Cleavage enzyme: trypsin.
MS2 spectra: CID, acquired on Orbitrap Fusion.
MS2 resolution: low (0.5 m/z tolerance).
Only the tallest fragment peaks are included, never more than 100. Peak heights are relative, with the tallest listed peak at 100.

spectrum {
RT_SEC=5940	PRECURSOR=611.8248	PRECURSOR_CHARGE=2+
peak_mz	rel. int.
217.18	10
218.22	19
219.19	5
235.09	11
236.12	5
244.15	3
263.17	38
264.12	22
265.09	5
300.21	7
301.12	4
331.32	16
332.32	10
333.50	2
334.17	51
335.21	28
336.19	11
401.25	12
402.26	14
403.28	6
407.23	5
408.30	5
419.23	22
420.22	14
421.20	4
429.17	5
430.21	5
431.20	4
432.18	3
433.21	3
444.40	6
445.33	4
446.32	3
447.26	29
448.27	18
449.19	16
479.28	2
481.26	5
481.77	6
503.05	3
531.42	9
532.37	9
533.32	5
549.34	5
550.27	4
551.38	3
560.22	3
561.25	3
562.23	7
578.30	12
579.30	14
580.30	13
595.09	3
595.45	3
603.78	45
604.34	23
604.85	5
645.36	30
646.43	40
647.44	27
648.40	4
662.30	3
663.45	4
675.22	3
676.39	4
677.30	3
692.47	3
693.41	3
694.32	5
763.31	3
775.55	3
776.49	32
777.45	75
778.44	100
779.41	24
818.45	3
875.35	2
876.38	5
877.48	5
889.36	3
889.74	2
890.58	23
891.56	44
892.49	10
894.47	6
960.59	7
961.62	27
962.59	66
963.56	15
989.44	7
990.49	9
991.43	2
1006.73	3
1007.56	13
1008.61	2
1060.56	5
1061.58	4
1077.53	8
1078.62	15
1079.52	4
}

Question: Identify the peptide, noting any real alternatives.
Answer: FDALMNSLLAK
Estimated confidence: 99%

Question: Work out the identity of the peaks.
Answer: 218.22 y2, 331.32 y3, 444.40 y4, 531.42 y5, 645.36 y6, 776.49 y7, 960.59 y9, 263.17 b2, 334.17 b3, 447.26 b4, 578.30 b5, 692.47 b6, 779.41 b7, 892.49 b8, 560.22 b5-H2O, 235.09 a2, 419.23 a4, 603.78 prec-NH3(2+)

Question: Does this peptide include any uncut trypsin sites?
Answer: No.

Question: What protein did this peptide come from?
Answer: DUF6815 domain-containing protein (AB1Y20_002247, A0AB34J8L2), residues 164 to 174.

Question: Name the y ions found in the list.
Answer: y2, y3, y4, y5, y6, y7 and y9.

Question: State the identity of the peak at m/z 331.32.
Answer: The signal at m/z 331.32 corresponds to y3, namely the last 3 residues (LAK), charge 1+.